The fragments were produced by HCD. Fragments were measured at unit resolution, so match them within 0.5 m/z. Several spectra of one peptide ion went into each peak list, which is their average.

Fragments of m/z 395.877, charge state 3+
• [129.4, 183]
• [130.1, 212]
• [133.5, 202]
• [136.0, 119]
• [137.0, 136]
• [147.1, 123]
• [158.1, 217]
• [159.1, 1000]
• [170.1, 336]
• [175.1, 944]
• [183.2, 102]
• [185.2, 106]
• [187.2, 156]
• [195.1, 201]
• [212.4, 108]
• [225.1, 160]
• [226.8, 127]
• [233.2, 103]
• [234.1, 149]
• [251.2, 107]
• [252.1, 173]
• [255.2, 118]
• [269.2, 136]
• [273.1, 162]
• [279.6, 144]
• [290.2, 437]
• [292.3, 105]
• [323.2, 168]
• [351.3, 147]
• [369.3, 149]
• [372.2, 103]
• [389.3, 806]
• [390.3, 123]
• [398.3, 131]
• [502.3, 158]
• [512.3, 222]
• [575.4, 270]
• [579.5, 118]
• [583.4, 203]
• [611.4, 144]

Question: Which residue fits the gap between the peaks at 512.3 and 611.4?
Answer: The match is valine (V): gap 99.1, residue mass 99.1.

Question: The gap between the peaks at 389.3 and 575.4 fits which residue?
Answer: The difference is 186.1, which corresponds to tryptophan (W), residue mass 186.1.

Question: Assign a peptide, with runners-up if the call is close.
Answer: FLHGGVWVDR
Confidence: 0.99

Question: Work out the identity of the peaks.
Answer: 158.1 (y1-NH3) | 159.1 (W immonium) | 175.1 (y1) | 233.2 (a2) | 290.2 (y2) | 372.2 (y3-NH3) | 389.3 (y3) | 390.3 (y3 13C) | 398.3 (b3) | 512.3 (b5) | 575.4 (y4) | 611.4 (b6)

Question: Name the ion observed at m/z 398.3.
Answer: The signal at m/z 398.3 corresponds to b3, namely the first 3 residues (FLH), charge 1+.

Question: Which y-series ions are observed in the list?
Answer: y1, y2, y3 and y4.